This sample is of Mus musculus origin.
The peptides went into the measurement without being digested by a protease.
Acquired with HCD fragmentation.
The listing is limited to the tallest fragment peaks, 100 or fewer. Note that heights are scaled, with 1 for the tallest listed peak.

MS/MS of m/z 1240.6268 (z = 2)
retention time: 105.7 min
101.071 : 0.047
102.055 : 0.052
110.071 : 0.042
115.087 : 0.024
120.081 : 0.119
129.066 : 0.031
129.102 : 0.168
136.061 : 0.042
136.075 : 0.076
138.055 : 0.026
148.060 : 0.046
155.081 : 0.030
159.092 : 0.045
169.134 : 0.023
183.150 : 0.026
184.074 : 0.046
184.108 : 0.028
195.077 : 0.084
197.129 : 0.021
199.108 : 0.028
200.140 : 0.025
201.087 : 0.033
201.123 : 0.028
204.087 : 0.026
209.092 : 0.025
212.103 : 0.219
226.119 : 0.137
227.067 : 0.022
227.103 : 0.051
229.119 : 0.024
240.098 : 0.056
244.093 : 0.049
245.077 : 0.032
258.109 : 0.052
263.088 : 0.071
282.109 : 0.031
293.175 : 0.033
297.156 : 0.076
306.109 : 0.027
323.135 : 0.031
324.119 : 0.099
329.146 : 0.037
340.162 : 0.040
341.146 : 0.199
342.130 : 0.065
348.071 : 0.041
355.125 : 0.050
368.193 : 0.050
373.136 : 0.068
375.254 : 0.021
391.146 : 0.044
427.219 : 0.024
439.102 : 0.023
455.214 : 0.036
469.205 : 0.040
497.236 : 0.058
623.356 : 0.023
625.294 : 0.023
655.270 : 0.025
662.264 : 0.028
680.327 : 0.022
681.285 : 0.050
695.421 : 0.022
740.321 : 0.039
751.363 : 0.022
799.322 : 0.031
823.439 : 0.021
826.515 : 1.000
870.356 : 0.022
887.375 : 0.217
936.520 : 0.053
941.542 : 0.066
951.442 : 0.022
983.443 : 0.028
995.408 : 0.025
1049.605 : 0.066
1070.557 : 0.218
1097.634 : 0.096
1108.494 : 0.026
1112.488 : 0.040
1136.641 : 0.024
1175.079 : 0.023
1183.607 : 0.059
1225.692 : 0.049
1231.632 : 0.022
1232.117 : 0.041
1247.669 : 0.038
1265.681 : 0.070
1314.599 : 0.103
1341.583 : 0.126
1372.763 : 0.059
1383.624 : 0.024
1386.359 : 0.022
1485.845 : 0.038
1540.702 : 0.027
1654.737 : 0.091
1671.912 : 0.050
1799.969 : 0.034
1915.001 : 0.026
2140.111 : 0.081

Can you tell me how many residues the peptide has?
23 residues in total.

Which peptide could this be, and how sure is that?
NPEPQDQGELFQGVDPRALASVL (0.99)

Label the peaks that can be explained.
immonium Q at 101.071 | immonium E at 102.055 | immonium F at 120.081 | a2 at 184.108 | b2-NH3 at 195.077 | int. PE-CO at 199.108 | int. PE-H2O at 209.092 | b2 at 212.103 | int. PQ at 226.119 | int. PE at 227.103 | int. QD at 244.093 | b3-H2O at 323.135 | b3-NH3 at 324.119 | b3 at 341.146 | int. PQDQ at 469.205 | int. PQDQGE at 655.270 | b6 at 681.285 | y8 at 826.515 | y9 at 941.542 | b9 at 995.408 | y20++ at 1070.557 | y11 at 1097.634 | b10 at 1108.494 | b22++ at 1175.079 | y22++ at 1183.607 | y12 at 1225.692 | p-H2O++ at 1231.632 | p-NH3++ at 1232.117 | y13 at 1372.763 | b12 at 1383.624 | y14 at 1485.845 | b15 at 1654.737 | y16 at 1671.912 | y17 at 1799.969 | y18 at 1915.001 | y20 at 2140.111

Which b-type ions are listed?
b2, b3, b6, b9, b10, b12, b15 and b22.

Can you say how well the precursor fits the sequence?
With a calculated m/z of 1240.6244, the error comes to +1.9 ppm.

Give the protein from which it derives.
Neurosecretory protein VGF (Vgf, Q0VGU4), residues 65 to 87.